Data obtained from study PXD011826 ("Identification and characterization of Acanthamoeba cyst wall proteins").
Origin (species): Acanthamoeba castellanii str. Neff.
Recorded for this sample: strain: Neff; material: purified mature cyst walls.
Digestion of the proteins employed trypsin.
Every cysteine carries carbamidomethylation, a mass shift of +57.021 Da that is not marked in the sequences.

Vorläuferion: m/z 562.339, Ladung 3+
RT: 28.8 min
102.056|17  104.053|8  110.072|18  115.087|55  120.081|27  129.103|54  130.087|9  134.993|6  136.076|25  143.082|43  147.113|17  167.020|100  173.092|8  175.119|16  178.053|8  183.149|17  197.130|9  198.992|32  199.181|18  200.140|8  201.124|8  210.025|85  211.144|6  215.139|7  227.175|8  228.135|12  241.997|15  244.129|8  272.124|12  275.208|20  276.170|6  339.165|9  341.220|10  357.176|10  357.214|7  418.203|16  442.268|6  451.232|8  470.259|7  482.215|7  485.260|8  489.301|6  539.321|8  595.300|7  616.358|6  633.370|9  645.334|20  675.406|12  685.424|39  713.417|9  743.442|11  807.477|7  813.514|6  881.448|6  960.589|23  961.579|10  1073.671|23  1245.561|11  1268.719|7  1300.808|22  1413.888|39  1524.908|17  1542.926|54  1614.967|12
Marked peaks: a_2+ 115.087, y_13+ 1542.926, y_1-H2O+ 129.103, b_2+ 143.082, y_6+ 685.424, y_12+ 1413.888, immonium F 120.081, y_8+ 960.589, y_9+ 1073.671, y_11+ 1300.808, y_2+ 275.208, y_1+ 147.113, immonium E 102.056, y_13-H2O+ 1524.908, b_3+ 272.124, ELN internal 357.176, LNL internal 341.220, ELN-H2O internal 339.165, y_1-NH3+ 130.087, a_3+ 244.129, PVVDK internal 539.321, ELNL internal 470.259, y_4+ 489.301, VVDK internal 442.268, y_7+ 813.514
Proposed sequence: AAELNLLFKPVVDKK (99%)
PTMs: none
Formula: C79H133N19O21
Cleavages seen: 10 of 14
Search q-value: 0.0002
Precursor neutral mass: 1683.995 Da